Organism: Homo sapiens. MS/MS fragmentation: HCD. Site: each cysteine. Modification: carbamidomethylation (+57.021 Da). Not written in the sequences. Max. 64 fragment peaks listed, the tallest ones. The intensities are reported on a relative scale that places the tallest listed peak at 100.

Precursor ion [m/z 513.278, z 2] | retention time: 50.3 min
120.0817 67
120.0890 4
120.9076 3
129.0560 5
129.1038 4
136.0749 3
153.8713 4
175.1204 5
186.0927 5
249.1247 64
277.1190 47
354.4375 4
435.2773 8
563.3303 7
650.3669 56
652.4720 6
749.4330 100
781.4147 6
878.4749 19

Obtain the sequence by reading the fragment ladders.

Precursor record: m/z 513.278 | charge 2+ | neutral mass 1024.541 Da.

y series (read from the C-terminus; start 19.018, water plus a proton):
y1 175.1204: +156.1026 = R
y3 435.2773: +260.1569 = maybe F + L/I; order not shown
y4 563.3303: +128.0530 = Q
y5 650.3669: +87.0366 = S
y6 749.4330: +99.0661 = V
y7 878.4749: +129.0419 = E
From the final y ion to the whole peptide (MH+): 147.07 = F

So far the sequence reads FEVSQ<gap 260.1569>R, with masses in place of the unread parts.

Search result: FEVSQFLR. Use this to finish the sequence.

260.1569: FL, 260.152 by calculation
The peptide's calculated mass is 1024.534 Da.

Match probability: 0.99
What each peak is: Imm-F 120.08; y1 175.12; a2 249.12; b2 277.12; y3 435.28; y4 563.33; y5 650.37; y6 749.43; y7 878.47